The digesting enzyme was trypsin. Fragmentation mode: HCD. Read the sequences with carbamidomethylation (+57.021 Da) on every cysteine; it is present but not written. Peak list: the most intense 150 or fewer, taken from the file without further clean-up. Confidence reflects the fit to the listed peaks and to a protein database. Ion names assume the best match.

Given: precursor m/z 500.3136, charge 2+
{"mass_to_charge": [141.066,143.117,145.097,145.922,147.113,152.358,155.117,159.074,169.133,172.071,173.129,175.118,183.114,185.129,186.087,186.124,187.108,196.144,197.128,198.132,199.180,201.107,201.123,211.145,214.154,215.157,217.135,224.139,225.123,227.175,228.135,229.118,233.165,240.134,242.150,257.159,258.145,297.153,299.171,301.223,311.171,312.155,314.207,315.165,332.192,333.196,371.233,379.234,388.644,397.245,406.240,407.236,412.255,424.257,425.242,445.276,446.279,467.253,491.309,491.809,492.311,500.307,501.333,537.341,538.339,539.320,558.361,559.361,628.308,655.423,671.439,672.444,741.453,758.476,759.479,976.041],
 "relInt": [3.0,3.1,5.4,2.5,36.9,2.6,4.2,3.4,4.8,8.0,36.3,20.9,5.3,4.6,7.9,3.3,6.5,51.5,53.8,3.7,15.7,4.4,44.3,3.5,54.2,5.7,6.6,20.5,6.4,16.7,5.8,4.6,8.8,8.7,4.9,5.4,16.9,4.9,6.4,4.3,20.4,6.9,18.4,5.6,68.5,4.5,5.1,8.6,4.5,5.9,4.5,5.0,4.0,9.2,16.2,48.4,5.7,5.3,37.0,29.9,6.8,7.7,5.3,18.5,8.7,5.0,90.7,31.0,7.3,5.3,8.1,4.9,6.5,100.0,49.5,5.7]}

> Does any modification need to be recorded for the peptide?
None to report.

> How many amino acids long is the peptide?
It contains 9 residues.

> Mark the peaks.
y1 = 147.11 | internal IS-CO = 173.13 | internal IS-H2O = 183.11 | internal GQ = 186.09 | internal IL-CO = 199.18 | internal IS = 201.12 | a2 = 214.15 | a2 isotope = 215.16 | b2-H2O = 224.14 | b2-NH3 = 225.12 | internal IL = 227.18 | b2 = 242.15 | y2-H2O = 257.16 | y2-NH3 = 258.15 | internal LGQ = 299.17 | b3-H2O = 311.17 | b3-NH3 = 312.16 | internal ISI = 314.21 | y3-NH3 = 315.17 | y3 = 332.19 | y3 isotope = 333.20 | y7-NH3++ = 371.23 | internal LLGQ = 412.26 | b4-H2O = 424.26 | b4-NH3 = 425.24 | y4 = 445.28 | y4 isotope = 446.28 | p-H2O++ = 491.31 | p-H2O++ isotope = 491.81 | p-H2O++ 2nd isotope = 492.31 | b5-H2O = 537.34 | b5-H2O isotope = 538.34 | y5 = 558.36 | y5 isotope = 559.36 | y6 = 671.44 | y6 isotope = 672.44 | y7-NH3 = 741.45 | y7 = 758.48 | y7 isotope = 759.48

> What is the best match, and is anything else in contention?
- QISILLGQK, near certain

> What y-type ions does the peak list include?
y1, y3, y4, y5, y6 and y7.